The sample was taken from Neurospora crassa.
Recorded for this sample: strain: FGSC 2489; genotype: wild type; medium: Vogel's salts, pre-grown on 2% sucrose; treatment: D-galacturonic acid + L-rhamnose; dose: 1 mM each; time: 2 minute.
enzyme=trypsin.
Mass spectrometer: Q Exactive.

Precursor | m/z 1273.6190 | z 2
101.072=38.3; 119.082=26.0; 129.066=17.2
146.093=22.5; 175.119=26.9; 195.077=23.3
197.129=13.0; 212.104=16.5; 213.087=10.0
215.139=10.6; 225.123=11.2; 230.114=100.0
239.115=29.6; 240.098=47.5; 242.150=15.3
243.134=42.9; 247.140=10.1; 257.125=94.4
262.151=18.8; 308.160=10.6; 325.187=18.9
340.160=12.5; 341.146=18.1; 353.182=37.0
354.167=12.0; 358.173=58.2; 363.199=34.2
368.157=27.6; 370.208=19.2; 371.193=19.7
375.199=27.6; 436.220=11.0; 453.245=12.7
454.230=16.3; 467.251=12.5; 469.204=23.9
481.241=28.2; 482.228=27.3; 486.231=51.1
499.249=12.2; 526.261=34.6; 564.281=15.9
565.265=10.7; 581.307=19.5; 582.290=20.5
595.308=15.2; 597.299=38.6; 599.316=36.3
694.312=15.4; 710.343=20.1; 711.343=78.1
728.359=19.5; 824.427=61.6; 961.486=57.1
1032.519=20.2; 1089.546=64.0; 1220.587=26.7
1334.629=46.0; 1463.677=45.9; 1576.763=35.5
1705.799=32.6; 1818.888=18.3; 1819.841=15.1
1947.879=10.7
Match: TQQQLELEIENMGAHLNAYTSR
Match confidence: 99%
Modifications: none; Elemental formula: C107H172N32O38S; Intensity explained: 76%; Bonds covered: 20 of 21; Organism: Neurospora crassa
What each peak is: 175.119 y1, 262.151 y2, 363.199 y3, 526.261 y4, 597.299 y5, 711.343 y6, 824.427 y7, 961.486 y8, 1032.519 y9, 1089.546 y10, 1220.587 y11, 1334.629 y12, 1463.677 y13, 1576.763 y14, 1705.799 y15, 1818.888 y16, 230.114 b2, 358.173 b3, 486.231 b4, 599.316 b5, 728.359 b6, 694.312 y6-17, 212.104 b2-18, 213.087 b2-17, 340.160 b3-18, 341.146 b3-17, 469.204 b4-17, 581.307 b5-18, 582.290 b5-17, 710.343 b6-18, 129.066 internal-GA, 215.139 internal-LE-28, 225.123 internal-LE-18, 242.150 internal-QL, 243.134 internal-LE, 257.125 internal-QQ, 353.182 internal-QLE-18, 370.208 internal-QQL, 371.193 internal-QLE, 499.249 internal-QQLE, 101.072 imm Q